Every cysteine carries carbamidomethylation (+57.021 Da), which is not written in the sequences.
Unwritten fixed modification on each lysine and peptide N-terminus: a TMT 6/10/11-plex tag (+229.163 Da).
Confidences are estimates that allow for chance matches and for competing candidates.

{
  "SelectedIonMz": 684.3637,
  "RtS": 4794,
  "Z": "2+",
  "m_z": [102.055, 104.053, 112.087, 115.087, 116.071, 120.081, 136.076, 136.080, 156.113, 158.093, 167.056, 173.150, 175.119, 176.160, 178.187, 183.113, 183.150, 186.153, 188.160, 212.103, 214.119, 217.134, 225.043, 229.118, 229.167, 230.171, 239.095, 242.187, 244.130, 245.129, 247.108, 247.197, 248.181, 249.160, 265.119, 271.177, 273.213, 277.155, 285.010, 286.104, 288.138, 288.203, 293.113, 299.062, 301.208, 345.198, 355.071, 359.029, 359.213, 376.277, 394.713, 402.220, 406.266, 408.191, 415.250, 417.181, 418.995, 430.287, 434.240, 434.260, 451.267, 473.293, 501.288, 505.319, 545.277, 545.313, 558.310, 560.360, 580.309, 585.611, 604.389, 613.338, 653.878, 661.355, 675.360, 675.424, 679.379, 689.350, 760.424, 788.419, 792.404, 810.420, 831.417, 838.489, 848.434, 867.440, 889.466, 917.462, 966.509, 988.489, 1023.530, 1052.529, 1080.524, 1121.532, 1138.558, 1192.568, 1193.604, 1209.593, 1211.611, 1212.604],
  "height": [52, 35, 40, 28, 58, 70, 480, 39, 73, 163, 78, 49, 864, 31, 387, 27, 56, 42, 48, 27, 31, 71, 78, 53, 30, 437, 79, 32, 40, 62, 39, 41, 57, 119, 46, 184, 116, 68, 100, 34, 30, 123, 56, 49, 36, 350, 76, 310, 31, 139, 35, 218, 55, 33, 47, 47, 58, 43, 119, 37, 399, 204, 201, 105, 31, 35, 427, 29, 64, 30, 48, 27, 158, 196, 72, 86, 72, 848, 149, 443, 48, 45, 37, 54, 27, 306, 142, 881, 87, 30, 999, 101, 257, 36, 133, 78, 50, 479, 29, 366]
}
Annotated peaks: 175.119: y1 +R; 288.203: y2 +L; 451.267: y3 +Y; 580.309: y4 +E; 679.379: y5 +V; 810.420: y6 +M; 867.440: y7 +G; 966.509: y8 +V; 1023.530: y9 +G; 345.198: b1 +D; 402.220: b2 +G; 501.288: b3 +V; 558.310: b4 +G; 689.350: b5 +M; 788.419: b6 +V; 917.462: b7 +E; 1080.524: b8 +Y; 1193.604: b9 +L; 158.093: y1-NH3; 271.177: y2-NH3; 434.240: y3-NH3; 792.404: y6-H2O; 473.293: a3; 661.355: a5; 760.424: a6; 889.466: a7; 1052.529: a8; 675.360: p-H2O++; 214.119: internal GVG; 229.118: internal VE; 249.160: internal YL-CO; 265.119: internal EY-CO; 277.155: internal YL; 288.138: internal VGM; 293.113: internal EY; 417.181: internal GMVE; 102.055: imm E; 104.053: imm M; 112.087: imm R-NH3; 136.076: imm Y; 230.171: intact tag
Rank 1: DGVGMVEYLR
Confidence in the match: almost certain
Competing matches: none close
Mods: only the fixed ones
Elemental formula: C57[13C]4H99N14[15N]O18S
Monoisotopic mass: 1366.7118 Da
Precursor mass error: +0.8 ppm
Share of listed intensity explained: 68%
Cleavages seen: 9 of 9
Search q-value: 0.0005
Source protein: Serine/arginine-rich splicing factor 9 (SRSF9, Q13242)
Location: 145-154
Observed mass: 1366.713 Da

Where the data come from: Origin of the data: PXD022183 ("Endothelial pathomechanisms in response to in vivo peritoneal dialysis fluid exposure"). The biological source of the sample is Homo sapiens. Protein digestion was performed with trypsin. Spectra were recorded on Q Exactive using HCD fragmentation.